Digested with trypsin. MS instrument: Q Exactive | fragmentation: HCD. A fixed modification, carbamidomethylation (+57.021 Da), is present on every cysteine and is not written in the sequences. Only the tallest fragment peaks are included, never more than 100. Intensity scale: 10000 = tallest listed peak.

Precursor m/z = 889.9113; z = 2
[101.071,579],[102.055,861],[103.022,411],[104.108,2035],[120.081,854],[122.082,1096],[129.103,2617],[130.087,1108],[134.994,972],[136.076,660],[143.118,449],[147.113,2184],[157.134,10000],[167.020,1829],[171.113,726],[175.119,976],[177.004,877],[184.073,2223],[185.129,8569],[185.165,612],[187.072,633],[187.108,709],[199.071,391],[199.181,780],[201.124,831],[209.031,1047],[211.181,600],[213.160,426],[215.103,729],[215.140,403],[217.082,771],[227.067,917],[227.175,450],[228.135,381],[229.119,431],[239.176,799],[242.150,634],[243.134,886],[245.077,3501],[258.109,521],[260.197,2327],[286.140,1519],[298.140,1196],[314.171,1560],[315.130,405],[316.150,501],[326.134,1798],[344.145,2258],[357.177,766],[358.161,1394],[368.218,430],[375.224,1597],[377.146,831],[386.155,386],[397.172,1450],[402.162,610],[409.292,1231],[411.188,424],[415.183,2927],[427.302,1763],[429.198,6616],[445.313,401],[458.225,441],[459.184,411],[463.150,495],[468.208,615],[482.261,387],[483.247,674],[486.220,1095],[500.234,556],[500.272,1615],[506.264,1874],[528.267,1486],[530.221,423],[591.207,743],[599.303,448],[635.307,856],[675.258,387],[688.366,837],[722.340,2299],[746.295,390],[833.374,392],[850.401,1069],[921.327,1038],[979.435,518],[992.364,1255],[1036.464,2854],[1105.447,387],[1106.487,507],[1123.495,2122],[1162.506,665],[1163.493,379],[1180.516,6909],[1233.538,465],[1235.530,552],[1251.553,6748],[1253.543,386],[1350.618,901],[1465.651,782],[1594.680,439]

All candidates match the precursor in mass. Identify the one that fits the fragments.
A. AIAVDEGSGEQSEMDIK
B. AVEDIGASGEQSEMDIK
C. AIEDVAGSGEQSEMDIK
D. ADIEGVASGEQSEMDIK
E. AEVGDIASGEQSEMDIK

C
b and y ions with a match: 14 for A, 14 for B, 20 for C, 14 for D and 11 for E.

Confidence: 0.99
Peaks accounted for:
Q immonium 101.071
E immonium 102.055
y1-H2O 129.103
y1-NH3 130.087
int. VA-CO 143.118
y1 147.113
a2 157.134
int. VA 171.113
b2 185.129
int. GE 187.072
int. DV-CO 187.108
int. SE-H2O 199.071
int. DI-CO 201.124
int. DV 215.103
int. IE-CO 215.140
int. SE 217.082
int. ED-H2O 227.067
int. VAG 228.135
int. DI 229.119
int. IE 243.134
int. ED 245.077
int. EQ 258.109
y2 260.197
int. DVA 286.140
b3 314.171
int. GEQ 315.130
int. EDV-H2O 326.134
int. EDV 344.145
int. IED 358.161
y3 375.224
int. SGEQ 402.162
b4-H2O 411.188
int. EDVA 415.183
b4 429.198
int. SEMD 463.150
a5 500.272
y4 506.264
b5 528.267
b6 599.303
y5 635.307
y6 722.340
y7-NH3 833.374
y7 850.401
y8 979.435
y9 1036.464
y10 1123.495
y11-H2O 1162.506
y11-NH3 1163.493
y11 1180.516
y12-H2O 1233.538
y12 1251.553
y13 1350.618
y14 1465.651
y15 1594.680